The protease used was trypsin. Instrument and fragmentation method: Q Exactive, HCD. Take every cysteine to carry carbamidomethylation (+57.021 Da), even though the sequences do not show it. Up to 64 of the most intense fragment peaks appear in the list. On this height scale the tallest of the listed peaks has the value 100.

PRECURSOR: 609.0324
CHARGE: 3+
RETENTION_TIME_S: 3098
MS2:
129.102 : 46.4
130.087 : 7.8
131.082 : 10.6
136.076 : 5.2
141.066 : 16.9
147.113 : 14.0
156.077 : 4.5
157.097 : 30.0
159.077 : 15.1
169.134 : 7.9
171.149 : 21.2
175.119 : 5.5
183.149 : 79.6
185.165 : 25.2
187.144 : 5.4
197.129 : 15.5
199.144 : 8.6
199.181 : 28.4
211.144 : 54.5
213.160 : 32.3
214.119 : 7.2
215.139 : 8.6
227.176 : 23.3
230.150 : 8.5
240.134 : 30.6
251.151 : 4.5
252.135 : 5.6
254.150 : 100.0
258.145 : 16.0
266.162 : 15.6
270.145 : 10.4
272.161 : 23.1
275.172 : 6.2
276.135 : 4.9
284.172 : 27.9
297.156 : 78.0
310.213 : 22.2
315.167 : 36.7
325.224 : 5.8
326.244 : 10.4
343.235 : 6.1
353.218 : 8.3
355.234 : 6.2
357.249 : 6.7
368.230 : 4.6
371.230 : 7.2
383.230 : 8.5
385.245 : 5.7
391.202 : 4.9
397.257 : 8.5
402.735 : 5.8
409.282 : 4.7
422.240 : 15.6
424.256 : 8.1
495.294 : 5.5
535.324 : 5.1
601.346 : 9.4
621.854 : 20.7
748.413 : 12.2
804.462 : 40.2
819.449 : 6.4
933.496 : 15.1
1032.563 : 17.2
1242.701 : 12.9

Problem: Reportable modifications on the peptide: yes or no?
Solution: No, there is none to report.

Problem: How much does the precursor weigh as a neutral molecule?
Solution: First m/z − 1.00728, then × 3: 1824.075 Da.

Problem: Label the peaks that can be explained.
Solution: 129.102 y1-H2O | 130.087 y1-NH3 | 131.082 a2 | 141.066 b2-H2O | 147.113 y1 | 159.077 b2 | 254.150 b3-H2O | 266.162 y2-H2O | 272.161 b3 | 276.135 internal-AFG | 284.172 y2 | 310.213 internal-VPI | 326.244 internal-LIV | 357.249 a4 | 385.245 b4 | 397.257 y3 | 409.282 internal-IVVP | 424.256 internal-PIVN | 495.294 internal-PIVNA | 601.346 y5 | 621.854 y11++ | 748.413 y6 | 819.449 y7 | 933.496 y8 | 1032.563 y9 | 1242.701 y11

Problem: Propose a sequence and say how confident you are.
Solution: GTLIVVPIVNAFGFIHK
Conf.: 99%
Not ruled out: none found

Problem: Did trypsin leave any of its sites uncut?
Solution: The peptide contains none.

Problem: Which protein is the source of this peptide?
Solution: Succinylglutamate desuccinylase/aspartoacylase family protein (DYL72_04105, A0A289GE82), residues 94 to 110 (not unique: other genes encoding it, 2).